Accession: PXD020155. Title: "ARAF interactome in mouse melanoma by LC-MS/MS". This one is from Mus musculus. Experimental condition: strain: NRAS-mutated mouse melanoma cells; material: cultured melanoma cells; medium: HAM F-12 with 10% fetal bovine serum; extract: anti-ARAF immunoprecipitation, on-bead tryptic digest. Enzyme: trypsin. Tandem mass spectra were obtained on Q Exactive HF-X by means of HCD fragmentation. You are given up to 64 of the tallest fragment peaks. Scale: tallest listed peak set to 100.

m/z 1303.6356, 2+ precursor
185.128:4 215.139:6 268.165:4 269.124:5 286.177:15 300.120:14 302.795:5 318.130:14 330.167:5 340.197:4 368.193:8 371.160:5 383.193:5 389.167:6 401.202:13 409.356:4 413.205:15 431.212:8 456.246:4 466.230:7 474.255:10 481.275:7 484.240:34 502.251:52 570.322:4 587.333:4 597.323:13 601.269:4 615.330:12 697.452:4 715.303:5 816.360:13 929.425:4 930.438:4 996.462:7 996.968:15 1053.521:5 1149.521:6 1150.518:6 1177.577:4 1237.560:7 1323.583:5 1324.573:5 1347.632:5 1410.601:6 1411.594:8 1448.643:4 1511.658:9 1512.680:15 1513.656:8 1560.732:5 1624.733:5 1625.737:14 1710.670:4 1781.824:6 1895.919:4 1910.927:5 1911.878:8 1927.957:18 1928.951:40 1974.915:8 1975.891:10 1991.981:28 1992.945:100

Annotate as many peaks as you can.
601.269	y5
715.303	y6 +N
816.360	y7 +T
929.425	y8 +I
1149.521	y10 +GY
1323.583	y12 +SS
1410.601	y13 +S
1511.658	y14 +T
1624.733	y15 +I
996.462	y19++
318.130	b3 +TDT
431.212	b4 +I
502.251	b5 +A
615.330	b6 +I
1974.915	y19-NH3
300.120	b3-H2O
413.205	b4-H2O
484.240	b5-H2O
597.323	b6-H2O
474.255	a5
587.333	a6
268.165	int. TIA-H2O
269.124	int. PNG
286.177	int. TIA
368.193	int. PNGV
401.202	int. DTIA
481.275	int. PNGVI
996.968	y19++ isotope
1150.518	y10 isotope
1411.594	y13 isotope

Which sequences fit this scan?
TDTIAIPNGVITSSSGYITNGYM(ox)SK (very high)

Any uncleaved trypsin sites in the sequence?
Missed sites: 0.

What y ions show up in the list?
y5, y6, y7, y8, y10, y12, y13, y14, y15 and y19.

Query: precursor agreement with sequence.
Calculation gives m/z 1303.6364, hence an error of -0.6 ppm.